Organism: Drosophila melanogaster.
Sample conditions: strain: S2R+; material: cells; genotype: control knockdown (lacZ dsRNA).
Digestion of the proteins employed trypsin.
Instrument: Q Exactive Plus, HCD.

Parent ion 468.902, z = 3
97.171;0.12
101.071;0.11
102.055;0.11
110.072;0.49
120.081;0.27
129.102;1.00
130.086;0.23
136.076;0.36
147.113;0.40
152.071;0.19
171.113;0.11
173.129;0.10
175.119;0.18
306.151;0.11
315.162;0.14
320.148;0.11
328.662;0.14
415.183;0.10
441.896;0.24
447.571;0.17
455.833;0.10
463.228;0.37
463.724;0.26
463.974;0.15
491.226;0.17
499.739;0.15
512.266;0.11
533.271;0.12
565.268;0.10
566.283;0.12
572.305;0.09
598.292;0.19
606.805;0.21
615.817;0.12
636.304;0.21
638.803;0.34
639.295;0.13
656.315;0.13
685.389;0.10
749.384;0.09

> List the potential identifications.
- KFNEHIDNLM[+15.9949]K 99%

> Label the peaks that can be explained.
129.10 [y1-18], 110.07 [Imm-H], 147.11 [y1], 463.23 [precursor-17(3+)], 638.80 [y10(2+)], 120.08 [Imm-F], 130.09 [y1-17], 606.81 [y10-64(2+)], 636.30 [y5], 491.23 [b8-17(2+)], 447.57 [precursor-64(3+)], 499.74 [b8(2+)], 328.66 [b5(2+)], 639.30 [b5-17], 656.32 [b5], 533.27 [y9-64(2+)], 320.15 [b5-17(2+)], 102.06 [Imm-E], 685.39 [y6-64], 565.27 [y9(2+)], 572.31 [y5-64], 749.38 [y6]

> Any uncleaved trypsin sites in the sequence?
1 missed, following K1.

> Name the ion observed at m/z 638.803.
For m/z 638.803, the assignment is y10(2+): the last 10 residues (FNEHIDNLMK), charge 2+.

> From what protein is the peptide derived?
Uncharacterized protein, isoform C (CG31367, A0A0B4KFB8), residues 973 to 983; it is shared, with other genes numbering 2.

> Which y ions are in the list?
y1, y5, y6, y9 and y10.